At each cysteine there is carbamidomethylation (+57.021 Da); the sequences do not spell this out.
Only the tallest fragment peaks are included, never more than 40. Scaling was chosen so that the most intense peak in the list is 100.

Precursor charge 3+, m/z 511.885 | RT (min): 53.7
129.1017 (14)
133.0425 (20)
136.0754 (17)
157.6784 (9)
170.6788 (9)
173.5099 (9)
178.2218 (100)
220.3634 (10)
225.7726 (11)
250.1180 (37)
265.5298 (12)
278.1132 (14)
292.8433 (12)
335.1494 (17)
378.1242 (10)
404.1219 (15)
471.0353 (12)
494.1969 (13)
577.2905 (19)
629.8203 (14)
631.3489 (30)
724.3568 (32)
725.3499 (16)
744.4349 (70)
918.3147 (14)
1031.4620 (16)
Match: CNEVFCFK[+114.0429]CR, near certain
Theoretical neutral mass: 1532.6323 Da | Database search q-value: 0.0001 | Order not shown by the fragments: C1-E3, F5-C6, C9-R10
Peak labels:
129.1017 (14) = ?
133.0425 (20) = a1
136.0754 (17) = ?
157.6784 (9) = ?
170.6788 (9) = ?
173.5099 (9) = ?
178.2218 (100) = ?
220.3634 (10) = ?
225.7726 (11) = ?
250.1180 (37) = ?
265.5298 (12) = ?
278.1132 (14) = ?
292.8433 (12) = ?
335.1494 (17) = y2
378.1242 (10) = ?
404.1219 (15) = b3
471.0353 (12) = ?
494.1969 (13) = ?
577.2905 (19) = y3
629.8203 (14) = ?
631.3489 (30) = ?
724.3568 (32) = y4
725.3499 (16) = ?
744.4349 (70) = ?
918.3147 (14) = ?
1031.4620 (16) = y6

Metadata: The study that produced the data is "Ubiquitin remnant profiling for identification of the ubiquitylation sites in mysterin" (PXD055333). The sample was taken from Homo sapiens. Experimental condition: strain: HEK293T; material: cells; extract: K-ε-GG ubiquitin remnant peptide enrichment. The proteins had been digested by trypsin. Fragment spectra were generated by HCD and measured on Orbitrap Fusion Lumos.